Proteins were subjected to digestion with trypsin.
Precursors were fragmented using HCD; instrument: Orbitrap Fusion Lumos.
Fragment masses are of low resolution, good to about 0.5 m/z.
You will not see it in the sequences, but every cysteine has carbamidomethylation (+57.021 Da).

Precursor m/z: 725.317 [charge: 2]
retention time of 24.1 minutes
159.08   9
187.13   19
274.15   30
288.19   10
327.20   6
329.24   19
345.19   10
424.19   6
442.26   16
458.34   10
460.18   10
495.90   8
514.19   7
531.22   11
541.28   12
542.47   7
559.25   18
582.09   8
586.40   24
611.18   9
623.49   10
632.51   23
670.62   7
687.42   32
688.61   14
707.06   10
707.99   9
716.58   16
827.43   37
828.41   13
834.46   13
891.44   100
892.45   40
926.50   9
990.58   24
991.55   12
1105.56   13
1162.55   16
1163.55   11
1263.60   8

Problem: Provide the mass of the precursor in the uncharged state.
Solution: It is 1448.619 Da, since (m/z − 1.00728) × 2 gives that value.

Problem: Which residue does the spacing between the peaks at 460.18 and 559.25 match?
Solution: The residue mass of valine (V) is 99.07, which matches the gap of 99.07.

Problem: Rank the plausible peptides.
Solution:
* GETGDVGM[+15.9949]TGAEGPR (prob. 99%)

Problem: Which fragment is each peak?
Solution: 891.44 y9+ | 892.45 y9+ M+1 | 687.42 y7+ | 586.40 y6+ | 990.58 y10+ | 632.51 y13++ | 329.24 y3+ | 187.13 b2+ | 559.25 b6+ | 442.26 b5-H2O+ | 716.58 prec-H2O++ | 1162.55 y12+ | 688.61 y7+ M+1 | 834.46 y8+ | 1105.56 y11+ | 991.55 y10+ M+1 | 541.28 b6-H2O+ | 531.22 a6+ | 1163.55 y12+ M+1 | 458.34 y4+ | 345.19 b4+ | 288.19 b3+ | 460.18 b5+ | 623.49 y13-H2O++ | 159.08 a2+ | 495.90 y10++ | 1263.60 y13+ | 582.09 y12++ | 327.20 b4-H2O+